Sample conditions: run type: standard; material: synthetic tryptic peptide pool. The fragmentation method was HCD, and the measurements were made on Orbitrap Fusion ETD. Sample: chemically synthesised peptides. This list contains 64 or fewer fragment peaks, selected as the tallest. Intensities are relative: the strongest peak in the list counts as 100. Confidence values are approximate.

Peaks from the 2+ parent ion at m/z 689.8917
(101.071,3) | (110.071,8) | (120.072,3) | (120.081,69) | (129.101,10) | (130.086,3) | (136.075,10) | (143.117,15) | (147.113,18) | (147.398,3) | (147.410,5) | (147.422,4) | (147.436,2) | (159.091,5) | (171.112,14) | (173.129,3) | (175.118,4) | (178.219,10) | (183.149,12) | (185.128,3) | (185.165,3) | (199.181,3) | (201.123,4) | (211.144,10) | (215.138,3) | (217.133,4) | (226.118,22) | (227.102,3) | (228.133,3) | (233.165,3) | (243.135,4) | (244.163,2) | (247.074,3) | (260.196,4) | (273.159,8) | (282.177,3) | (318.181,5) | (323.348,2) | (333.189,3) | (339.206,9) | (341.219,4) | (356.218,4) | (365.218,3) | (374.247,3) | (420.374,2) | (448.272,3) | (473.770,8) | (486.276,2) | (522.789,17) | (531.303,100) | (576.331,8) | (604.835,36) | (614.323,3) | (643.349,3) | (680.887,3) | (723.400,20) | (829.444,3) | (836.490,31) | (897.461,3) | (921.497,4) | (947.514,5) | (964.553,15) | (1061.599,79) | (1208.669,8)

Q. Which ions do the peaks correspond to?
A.
| m/z | ion |
|---|---|
| 147.113 | y1+ +K |
| 260.196 | y2+ +I |
| 448.272 | y4+ +ST |
| 576.331 | y5+ +Q |
| 723.400 | y6+ +F |
| 836.490 | y7+ +L |
| 964.553 | y8+ +Q |
| 1061.599 | y9+ +P |
| 531.303 | y9++ |
| 1208.669 | y10+ +F |
| 604.835 | y10++ |
| 171.112 | b2+ +GI |
| 318.181 | b3+ +F |
| 129.101 | y1-H2O+ |
| 130.086 | y1-NH3+ |
| 947.514 | y8-NH3+ |
| 473.770 | y8-H2O++ |
| 522.789 | y9-NH3++ |
| 143.117 | a2+ |
| 680.887 | prec-H2O++ |
| 215.138 | int. TI |
| 226.118 | int. PQ |
| 339.206 | int. PQL |
| 486.276 | int. IFPQ |
| 614.323 | int. PQLFQ |
| 101.071 | imm Q |
| 120.081 | imm F |

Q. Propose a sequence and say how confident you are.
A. GIFPQLFQSTIK, probability 0.99

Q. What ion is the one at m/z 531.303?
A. m/z 531.303 represents y9++, namely the last 9 residues (PQLFQSTIK), charge 2+.

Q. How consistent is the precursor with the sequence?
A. The deviation from the calculated m/z of 689.8901 is +2.3 ppm.

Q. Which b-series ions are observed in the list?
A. b2 and b3.